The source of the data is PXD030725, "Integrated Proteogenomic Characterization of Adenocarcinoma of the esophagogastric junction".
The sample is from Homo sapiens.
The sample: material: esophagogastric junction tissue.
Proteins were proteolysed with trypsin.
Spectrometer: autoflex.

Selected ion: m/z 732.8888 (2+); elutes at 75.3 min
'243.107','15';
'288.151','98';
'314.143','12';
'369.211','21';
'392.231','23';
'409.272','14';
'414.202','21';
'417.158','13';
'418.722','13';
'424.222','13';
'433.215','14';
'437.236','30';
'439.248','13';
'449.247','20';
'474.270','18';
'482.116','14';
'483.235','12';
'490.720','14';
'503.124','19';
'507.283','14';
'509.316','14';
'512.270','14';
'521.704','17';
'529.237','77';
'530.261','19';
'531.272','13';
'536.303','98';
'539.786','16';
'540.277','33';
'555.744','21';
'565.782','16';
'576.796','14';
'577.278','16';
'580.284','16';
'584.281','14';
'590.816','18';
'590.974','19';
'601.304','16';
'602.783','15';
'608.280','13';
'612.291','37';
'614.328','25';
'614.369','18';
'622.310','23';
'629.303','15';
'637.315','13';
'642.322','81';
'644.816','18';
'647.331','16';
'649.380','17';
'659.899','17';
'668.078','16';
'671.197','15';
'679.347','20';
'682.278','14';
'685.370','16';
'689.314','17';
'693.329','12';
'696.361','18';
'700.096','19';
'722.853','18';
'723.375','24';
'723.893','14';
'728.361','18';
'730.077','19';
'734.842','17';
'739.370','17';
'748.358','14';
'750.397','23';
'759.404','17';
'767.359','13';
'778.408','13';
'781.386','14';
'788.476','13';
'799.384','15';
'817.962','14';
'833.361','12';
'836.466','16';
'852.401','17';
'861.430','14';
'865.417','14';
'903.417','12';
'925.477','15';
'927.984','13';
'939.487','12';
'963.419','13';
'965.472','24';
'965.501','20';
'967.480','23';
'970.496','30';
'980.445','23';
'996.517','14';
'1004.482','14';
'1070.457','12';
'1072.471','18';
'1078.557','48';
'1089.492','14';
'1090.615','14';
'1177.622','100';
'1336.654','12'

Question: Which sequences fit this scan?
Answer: DYLHLPPEIVPAT (firm)

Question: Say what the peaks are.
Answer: 288.151 (y3), 369.211 (y4-H2O), 418.722 (b7^2), 437.236 (int. LPPE), 483.235 (b8^2), 529.237 (b4), 536.303 (int. PPEIV), 539.786 (b9^2), 614.328 (a5), 642.322 (b5), 723.893 (parent-H2O^2), 739.370 (b6), 965.472 (b8), 1078.557 (b9), 1177.622 (b10)